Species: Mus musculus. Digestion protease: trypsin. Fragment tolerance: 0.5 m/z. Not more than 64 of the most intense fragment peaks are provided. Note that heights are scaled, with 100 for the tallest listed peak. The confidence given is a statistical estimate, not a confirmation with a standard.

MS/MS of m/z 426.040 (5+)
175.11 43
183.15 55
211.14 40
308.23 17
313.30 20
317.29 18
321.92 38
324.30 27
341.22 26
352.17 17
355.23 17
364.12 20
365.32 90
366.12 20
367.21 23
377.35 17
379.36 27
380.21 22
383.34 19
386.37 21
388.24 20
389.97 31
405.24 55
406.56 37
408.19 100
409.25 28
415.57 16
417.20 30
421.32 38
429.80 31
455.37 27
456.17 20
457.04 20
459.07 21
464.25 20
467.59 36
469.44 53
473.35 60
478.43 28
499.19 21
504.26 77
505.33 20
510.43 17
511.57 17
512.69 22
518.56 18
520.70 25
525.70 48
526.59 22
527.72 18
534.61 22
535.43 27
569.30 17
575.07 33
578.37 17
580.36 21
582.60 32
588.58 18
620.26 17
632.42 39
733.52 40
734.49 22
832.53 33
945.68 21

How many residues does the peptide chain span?
The peptide has 19 residues.

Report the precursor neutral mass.
M = (m/z − 1.00728) × 5 = 2125.164 Da.

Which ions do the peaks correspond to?
175.11 is y1, 405.24 is y3, 504.26 is y4, 632.42 is y5, 733.52 is y6, 832.53 is y7, 945.68 is y8, 473.35 is y8++, 578.37 is y10++, 575.07 is b16+++, 388.24 is y3-NH3, 183.15 is b2-H2O, 367.21 is b7++ or y6++, 505.33 is y4 isotope, 734.49 is y6 isotope

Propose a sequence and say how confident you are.
1. ISGGRDFHTPIIVTKVTER | 99%

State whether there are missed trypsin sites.
2 altogether: after R5 and K15.

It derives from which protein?
PDZ and LIM domain protein 2 (Pdlim2, Q8R1G6), residues 17 to 35.

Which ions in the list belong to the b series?
b16.